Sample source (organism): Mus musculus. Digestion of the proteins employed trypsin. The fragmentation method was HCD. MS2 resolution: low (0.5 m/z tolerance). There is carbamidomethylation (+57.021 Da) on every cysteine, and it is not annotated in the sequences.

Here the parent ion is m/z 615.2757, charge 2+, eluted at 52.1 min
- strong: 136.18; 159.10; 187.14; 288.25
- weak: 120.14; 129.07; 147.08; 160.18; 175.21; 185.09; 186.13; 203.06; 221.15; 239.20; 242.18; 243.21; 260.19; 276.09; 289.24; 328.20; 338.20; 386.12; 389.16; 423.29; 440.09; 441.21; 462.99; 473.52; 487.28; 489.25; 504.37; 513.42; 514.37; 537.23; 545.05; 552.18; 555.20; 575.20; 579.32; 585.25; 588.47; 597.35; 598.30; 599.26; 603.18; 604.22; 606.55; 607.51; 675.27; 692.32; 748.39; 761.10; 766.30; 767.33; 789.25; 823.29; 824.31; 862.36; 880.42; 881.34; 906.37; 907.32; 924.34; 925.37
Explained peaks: y1 at 120.14; Y immonium at 136.18; a2 at 159.10; b2 at 187.14; y2-18 at 203.06; y2 at 221.15; y3-18 at 260.19; y4-18 at 423.29; y9-18(2+) at 513.42; y5-18 at 537.23; y5 at 555.20; y6 at 692.32; b7 at 789.25; y8-18 at 862.36; y8 at 880.42; y8 13C at 881.34
Call: SVYSTHNYGTT
Reliability: 99%
Next best: -
Theoretical neutral mass: 1228.5360 Da; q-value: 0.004; From protein: Histone-lysine N-methyltransferase SETD5 (Setd5, Q5XJV7); Location: 38-48; Precursor neutral mass: 1228.537 Da; Cleavage: one end was not made by the enzyme; Stretches of unproven order: S1-V2, S4-T5, Y8-G9